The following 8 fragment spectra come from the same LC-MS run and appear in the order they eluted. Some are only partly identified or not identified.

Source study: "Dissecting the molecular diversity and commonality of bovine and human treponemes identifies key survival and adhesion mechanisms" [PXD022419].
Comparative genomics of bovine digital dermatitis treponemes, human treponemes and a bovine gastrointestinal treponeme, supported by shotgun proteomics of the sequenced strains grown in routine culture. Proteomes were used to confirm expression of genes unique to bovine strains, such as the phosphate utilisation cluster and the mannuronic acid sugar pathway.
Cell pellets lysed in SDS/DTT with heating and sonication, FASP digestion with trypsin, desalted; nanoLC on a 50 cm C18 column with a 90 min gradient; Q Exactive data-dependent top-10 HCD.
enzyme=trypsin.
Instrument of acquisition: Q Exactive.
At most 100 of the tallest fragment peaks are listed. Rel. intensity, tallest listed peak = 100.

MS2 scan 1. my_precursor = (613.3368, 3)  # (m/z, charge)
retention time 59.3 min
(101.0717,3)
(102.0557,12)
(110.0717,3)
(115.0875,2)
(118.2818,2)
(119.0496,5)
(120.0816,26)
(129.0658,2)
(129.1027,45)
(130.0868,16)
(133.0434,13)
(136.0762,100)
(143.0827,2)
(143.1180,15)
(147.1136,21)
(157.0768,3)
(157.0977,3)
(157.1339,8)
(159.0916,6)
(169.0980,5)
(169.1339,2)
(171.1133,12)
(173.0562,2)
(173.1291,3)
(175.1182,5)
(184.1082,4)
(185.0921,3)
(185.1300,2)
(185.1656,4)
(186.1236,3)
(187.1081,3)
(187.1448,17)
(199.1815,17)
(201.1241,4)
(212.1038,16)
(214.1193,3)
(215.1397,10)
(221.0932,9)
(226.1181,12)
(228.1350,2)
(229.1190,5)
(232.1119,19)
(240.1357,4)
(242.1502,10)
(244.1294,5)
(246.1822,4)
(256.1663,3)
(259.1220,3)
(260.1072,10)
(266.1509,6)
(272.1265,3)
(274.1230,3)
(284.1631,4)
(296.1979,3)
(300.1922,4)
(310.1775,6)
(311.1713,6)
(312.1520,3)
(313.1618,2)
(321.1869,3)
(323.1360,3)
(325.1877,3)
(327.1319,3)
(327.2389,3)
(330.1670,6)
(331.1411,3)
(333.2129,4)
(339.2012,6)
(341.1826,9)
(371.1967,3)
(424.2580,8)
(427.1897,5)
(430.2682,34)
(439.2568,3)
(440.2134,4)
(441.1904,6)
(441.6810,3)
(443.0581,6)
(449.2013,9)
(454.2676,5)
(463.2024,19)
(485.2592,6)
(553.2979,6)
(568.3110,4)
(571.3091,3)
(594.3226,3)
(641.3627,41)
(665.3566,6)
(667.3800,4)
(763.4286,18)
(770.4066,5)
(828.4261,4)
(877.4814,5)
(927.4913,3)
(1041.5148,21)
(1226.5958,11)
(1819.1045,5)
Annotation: 147.1136 is y1+ +K | 246.1822 is y2+ +V | 333.2129 is y3+ +S | 430.2682 is y4+ +P | 641.3627 is y6+ +PN | 321.1869 is y6++ | 770.4066 is y7+ +E | 1041.5148 is y10+ +DGV | 129.0658 is b2+ +AG | 242.1502 is b3+ +I | 371.1967 is b4+ +E | 571.3091 is b6+ +SI | 129.1027 is y1-H2O+ | 130.0868 is y1-NH3+ | 440.2134 is b5-H2O+ | 553.2979 is b6-H2O+ | 101.0717 is a2+ | 266.1509 is internal-PSV-H2O | 272.1265 is internal-DGV | 284.1631 is internal-PSV | 330.1670 is internal-IES | 102.0557 is imm. E
Candidate sequences: {"AGIESIIIDGVEPNPSVK": "99%"}
Mass error: +2.9 ppm; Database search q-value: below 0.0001; Residues whose order the peaks leave open: A1-G2, S5-I6, D9-V11, P13-N14

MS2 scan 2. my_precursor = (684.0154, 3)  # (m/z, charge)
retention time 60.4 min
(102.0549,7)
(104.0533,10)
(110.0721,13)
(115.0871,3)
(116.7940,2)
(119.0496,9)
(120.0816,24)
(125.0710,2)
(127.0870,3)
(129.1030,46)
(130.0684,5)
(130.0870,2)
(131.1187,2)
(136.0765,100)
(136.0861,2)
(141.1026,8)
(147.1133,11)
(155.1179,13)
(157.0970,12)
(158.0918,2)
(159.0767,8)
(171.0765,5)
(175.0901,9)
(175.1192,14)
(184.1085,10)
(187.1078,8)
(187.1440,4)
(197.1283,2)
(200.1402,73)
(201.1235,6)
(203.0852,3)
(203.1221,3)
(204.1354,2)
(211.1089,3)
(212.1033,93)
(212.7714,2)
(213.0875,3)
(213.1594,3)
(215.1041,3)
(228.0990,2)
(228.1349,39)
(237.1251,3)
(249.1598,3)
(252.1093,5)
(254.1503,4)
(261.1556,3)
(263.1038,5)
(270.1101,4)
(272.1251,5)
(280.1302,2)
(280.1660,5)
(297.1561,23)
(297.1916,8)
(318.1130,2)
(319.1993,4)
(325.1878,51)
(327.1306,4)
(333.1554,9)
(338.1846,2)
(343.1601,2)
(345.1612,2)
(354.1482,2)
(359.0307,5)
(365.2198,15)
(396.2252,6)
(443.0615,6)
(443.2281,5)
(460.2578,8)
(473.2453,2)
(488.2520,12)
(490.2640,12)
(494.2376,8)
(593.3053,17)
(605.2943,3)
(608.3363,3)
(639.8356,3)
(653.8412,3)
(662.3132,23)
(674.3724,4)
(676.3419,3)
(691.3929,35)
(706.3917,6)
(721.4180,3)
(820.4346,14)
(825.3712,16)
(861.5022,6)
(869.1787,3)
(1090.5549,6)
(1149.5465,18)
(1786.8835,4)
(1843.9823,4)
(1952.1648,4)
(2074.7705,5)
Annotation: 147.1133 is y1+ +K | 319.1993 is y3+ +TA | 490.2640 is y5+ +GN | 605.2943 is y6+ +D | 662.3132 is y7+ +G | 825.3712 is y8+ +Y | 228.1349 is b2+ +NI | 129.1030 is y1-H2O+ | 130.0870 is y1-NH3+ | 201.1235 is y2-NH3+ | 237.1251 is y5-NH3++ | 211.1089 is b2-NH3+ | 297.1561 is b3-H2O+ | 396.2252 is b4-H2O+ | 200.1402 is a2+ | 325.1878 is internal-PNI | 488.2520 is internal-PNIY | 136.0765 is imm. Y
Candidate sequences: {"NISVPNIYPNLYGDGNTAK": "90%"}
Mass error: +3.7 ppm; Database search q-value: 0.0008; Source protein: UDP-N-acetylglucosamine 2-epimerase (Non-hydrolyzing) (FUT82_08550, A0A0B7GTV6); Residues whose order the peaks leave open: N1-I2, S3-L11, G15-N16, T17-A18

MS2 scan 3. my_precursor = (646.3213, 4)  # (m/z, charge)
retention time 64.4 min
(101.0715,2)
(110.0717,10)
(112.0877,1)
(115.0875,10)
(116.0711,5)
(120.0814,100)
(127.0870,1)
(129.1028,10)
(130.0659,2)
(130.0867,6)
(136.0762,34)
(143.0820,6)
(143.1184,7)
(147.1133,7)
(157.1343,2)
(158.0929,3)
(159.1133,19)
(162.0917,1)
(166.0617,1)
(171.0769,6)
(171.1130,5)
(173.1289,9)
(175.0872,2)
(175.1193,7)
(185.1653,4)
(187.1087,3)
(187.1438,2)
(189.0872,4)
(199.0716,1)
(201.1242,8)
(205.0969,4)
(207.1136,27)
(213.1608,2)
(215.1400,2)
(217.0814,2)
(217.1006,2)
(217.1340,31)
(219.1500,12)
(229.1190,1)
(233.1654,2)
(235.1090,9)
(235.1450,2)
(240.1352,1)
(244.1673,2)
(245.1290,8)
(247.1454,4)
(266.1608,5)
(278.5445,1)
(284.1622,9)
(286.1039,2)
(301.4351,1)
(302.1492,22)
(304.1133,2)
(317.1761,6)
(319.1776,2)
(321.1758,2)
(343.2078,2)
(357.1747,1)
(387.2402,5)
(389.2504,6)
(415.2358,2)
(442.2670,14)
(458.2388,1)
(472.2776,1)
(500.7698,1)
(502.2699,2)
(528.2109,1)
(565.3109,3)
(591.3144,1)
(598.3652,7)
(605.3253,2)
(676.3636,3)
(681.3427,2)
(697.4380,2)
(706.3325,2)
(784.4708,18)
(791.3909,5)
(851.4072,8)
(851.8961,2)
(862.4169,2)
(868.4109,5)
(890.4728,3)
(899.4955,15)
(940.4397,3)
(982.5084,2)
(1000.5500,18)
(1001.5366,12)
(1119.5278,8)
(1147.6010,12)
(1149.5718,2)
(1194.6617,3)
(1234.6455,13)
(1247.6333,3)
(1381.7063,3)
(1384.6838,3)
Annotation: 175.1193 is y1+ +R | 389.2504 is y3+ +TI | 605.3253 is y5+ +TD | 676.3636 is y6+ +A | 791.3909 is y7+ +D | 862.4169 is y8+ +A | 1119.5278 is y10+ +AW | 1247.6333 is y11+ +K | 1384.6838 is y12+ +H | 247.1454 is b2+ +VF | 158.0929 is y1-NH3+ | 415.2358 is b4-H2O+ | 502.2699 is b5-H2O+ | 219.1500 is a2+ | 286.1039 is internal-STD-H2O | 304.1133 is internal-STD | 110.0717 is imm. H | 112.0877 is imm. R-NH3 | 120.0814 is imm. F
Candidate sequences: {"VFSVSTDSEFVHKAWADATDTIR": "90%"}
Mass error: +4.3 ppm; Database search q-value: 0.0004; Source protein: Alkyl hydroperoxide reductase C (ahpC, A0A0B7GXQ1); Residues whose order the peaks leave open: V1-F2, S3-V11, A14-W15, T19-D20, T21-I22
Probably co-isolated: AAPFGIFSFTDSVRPPTK, charge 3, m/z 646.68; its peaks: 143.0820 is b2+ | 147.1133 is y1+ | 240.1352 is b3+ | 442.2670 is y4+ | 598.3652 is y5+ | 697.4380 is y6+ | 784.4708 is y7+ | 899.4955 is y8+ | 1234.6455 is y11+ | 1381.7063 is y12+

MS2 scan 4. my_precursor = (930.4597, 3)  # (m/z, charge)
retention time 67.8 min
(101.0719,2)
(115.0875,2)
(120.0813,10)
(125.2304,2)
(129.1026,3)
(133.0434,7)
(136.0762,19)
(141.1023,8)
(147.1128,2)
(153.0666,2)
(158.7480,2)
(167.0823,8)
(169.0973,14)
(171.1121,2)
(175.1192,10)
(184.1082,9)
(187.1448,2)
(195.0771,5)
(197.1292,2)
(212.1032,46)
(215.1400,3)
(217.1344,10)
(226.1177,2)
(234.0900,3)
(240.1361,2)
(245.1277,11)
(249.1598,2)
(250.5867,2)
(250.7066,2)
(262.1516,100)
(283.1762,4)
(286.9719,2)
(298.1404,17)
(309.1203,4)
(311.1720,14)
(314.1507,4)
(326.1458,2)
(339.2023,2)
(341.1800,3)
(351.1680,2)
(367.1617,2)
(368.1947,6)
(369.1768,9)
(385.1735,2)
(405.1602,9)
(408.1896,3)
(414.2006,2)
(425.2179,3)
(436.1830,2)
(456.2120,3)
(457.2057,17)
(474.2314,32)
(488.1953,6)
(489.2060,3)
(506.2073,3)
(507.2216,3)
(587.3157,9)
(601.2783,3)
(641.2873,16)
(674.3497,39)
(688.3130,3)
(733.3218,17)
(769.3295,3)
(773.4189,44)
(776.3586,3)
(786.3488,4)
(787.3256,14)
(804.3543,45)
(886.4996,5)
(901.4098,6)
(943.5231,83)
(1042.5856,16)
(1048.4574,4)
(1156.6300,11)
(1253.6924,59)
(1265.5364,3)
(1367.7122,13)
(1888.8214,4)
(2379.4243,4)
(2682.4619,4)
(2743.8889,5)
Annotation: 175.1192 is y1+ +R | 262.1516 is y2+ +S | 474.2314 is y4+ +PD | 587.3157 is y5+ +L | 674.3497 is y6+ +S | 773.4189 is y7+ +V | 886.4996 is y8+ +I | 943.5231 is y9+ +G | 1042.5856 is y10+ +V | 1156.6300 is y11+ +N | 1253.6924 is y12+ +P | 1367.7122 is y13+ +N | 169.0973 is b2+ +AP | 240.1361 is b3+ +A | 369.1768 is b4+ +E | 456.2120 is b5+ +S | 641.2873 is b7+ +AN | 804.3543 is b8+ +Y | 901.4098 is b9+ +P | 1048.4574 is b10+ +F | 245.1277 is y2-NH3+ | 457.2057 is y4-NH3+ | 351.1680 is b4-H2O+ | 786.3488 is b8-H2O+ | 787.3256 is b8-NH3+ | 141.1023 is a2+ | 341.1800 is a4+ | 776.3586 is a8+ | 171.1121 is internal-GI | 184.1082 is internal-NP-CO | 187.1448 is internal-TI-CO | 197.1292 is internal-TI-H2O | 212.1032 is internal-NP | 215.1400 is internal-TI | 298.1404 is internal-PAE | 311.1720 is internal-PNV | 326.1458 is internal-NPN | 368.1947 is internal-PNVG | 385.1735 is internal-PAES | 405.1602 is internal-PFC(+57.02) | 408.1896 is internal-YPF | 425.2179 is internal-NPNV | 436.1830 is internal-SANY | 506.2073 is internal-PFC(+57.02)T | 120.0813 is imm. F | 133.0434 is imm. C(cam) | 136.0762 is imm. Y
Candidate sequences: {"APAESANYPFC(+57.02)TINPNVGIVSLPDSR": "99%"}
Mass error: +3.0 ppm; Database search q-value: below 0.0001; Source protein: Ribosome-binding ATPase YchF (ychF, A0A7H8VQD1); Residues whose order the peaks leave open: A1-P2, A6-N7, C11-I13, P23-D24

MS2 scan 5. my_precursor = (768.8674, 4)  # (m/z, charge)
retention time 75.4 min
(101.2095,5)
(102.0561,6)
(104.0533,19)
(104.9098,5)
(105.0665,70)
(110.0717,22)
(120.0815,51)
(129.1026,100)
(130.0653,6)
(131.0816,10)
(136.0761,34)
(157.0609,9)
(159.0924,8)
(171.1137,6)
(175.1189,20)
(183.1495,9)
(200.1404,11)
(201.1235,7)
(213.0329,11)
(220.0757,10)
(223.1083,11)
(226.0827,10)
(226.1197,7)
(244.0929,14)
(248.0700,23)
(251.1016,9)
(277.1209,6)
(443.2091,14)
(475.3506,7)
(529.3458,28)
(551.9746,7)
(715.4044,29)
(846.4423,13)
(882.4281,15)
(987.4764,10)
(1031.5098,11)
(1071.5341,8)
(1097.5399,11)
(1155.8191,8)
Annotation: 175.1189 is y1+ +R | 529.3458 is y5+ | 715.4044 is y7+ +AD | 846.4423 is y8+ +M | 1097.5399 is y10+ +NH | 882.4281 is y16++ | 248.0700 is b2+ +SC(+57.02) | 220.0757 is a2+ | 171.1137 is internal-VA | 200.1404 is internal-AK | 201.1235 is internal-LS | 223.1083 is internal-SY-CO | 251.1016 is internal-SY | 104.0533 is imm. M | 110.0717 is imm. H | 120.0815 is imm. F | 136.0761 is imm. Y
Candidate sequences: {"SC(+57.02)SYMSAKPSPLSGFDLFNHMADIVAAR": "90%"}
Mass error: +3.3 ppm; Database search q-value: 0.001; Source protein: 2-hydroxyacyl-CoA dehydratase subunit D (fldB, A0A0B7GS50); Residues whose order the peaks leave open: S1-C2, S3-L12, S13-F18, N19-H20, A22-D23, I24-A27

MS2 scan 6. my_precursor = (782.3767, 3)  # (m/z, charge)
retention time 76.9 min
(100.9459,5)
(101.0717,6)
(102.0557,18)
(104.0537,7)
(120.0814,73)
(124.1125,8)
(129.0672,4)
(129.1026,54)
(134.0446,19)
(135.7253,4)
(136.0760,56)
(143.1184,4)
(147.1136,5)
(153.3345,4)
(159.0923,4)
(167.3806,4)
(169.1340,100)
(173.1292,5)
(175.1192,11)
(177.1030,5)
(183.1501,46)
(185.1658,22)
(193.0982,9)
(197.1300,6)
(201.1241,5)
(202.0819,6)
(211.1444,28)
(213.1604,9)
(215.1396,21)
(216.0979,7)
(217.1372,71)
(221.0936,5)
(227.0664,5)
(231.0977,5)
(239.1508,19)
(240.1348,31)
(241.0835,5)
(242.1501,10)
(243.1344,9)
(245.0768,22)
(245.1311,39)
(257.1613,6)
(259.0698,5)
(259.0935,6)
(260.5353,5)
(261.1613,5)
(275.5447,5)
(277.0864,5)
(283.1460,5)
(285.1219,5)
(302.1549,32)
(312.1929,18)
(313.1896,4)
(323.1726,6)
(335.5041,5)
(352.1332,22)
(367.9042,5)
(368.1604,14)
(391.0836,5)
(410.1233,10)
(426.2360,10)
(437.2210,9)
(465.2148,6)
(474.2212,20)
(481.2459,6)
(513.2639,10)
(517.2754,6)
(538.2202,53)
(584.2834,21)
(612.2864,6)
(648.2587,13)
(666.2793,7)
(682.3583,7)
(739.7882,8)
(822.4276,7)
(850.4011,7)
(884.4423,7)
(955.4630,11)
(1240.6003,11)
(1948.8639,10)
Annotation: 134.0446 is y1+ +D | 410.1233 is y3+ +M(+15.99)E | 538.2202 is y4+ +K | 666.2793 is y5+ +Q | 850.4011 is y7+ +AL | 245.1311 is b2+ +LM | 302.1549 is b3+ +G | 465.2148 is b4+ +Y | 612.2864 is b5+ +F | 822.4276 is b7+ +PI | 245.0768 is y2-H2O+ | 474.2212 is y4-CH4SO+ | 648.2587 is y5-H2O+ | 217.1372 is a2+ | 437.2210 is a4+ | 312.1929 is internal-PIT | 313.1896 is internal-ALQ | 352.1332 is internal-MGY | 368.1604 is internal-GYF | 426.2360 is internal-PITN | 101.0717 is imm. Q | 102.0557 is imm. E | 104.0537 is imm. M | 120.0814 is imm. F | 136.0760 is imm. Y
Candidate sequences: {"LMGYFPITNSLEEALQKM(+15.99)ED": "99%"}
Mass error: +4.9 ppm; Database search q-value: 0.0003; Source protein: Anti-sigma factor antagonist (FUT82_07460, A0A0B7H111); Residues whose order the peaks leave open: L1-M2, P6-I7, T8-E13, A14-L15, M18-E19

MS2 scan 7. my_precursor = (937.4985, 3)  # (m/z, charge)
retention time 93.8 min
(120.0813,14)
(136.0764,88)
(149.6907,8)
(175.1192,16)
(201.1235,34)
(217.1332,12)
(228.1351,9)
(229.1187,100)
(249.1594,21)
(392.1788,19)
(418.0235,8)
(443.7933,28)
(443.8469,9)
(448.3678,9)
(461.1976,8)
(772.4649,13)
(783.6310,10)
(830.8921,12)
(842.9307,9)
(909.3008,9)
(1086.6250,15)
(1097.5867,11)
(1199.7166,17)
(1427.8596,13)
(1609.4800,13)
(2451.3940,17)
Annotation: 175.1192 is y1+ +R | 772.4649 is y7+ | 1086.6250 is y10+ +SQV | 1199.7166 is y11+ +L | 229.1187 is b2+ +VE | 392.1788 is b3+ +Y | 201.1235 is a2+ | 228.1351 is internal-IN | 120.0813 is imm. F | 136.0764 is imm. Y
Candidate sequences: {"VEYINPFSEAAYNILSQVLGGEIKR": "90%"}
Mass error: +3.1 ppm; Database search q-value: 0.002; Source protein: Chemotaxis protein CheX (cheX, A0A0B7GUY3); Residues whose order the peaks leave open: V1-E2, I4-I14, S16-V18, L19-K24

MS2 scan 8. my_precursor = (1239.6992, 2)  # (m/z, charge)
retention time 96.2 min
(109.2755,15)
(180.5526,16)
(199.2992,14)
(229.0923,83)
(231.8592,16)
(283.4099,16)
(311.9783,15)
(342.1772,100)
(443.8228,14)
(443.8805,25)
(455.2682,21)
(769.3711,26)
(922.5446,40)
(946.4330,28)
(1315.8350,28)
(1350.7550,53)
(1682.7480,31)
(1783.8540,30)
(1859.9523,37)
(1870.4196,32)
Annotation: 922.5446 is y8+ | 1350.7550 is y12+ | 229.0923 is b2+ +NN | 342.1772 is b3+ +L | 455.2682 is b4+ +L
Candidate sequences: {"NNLLVSSLSTVSLIDISLASIYR": "60%"}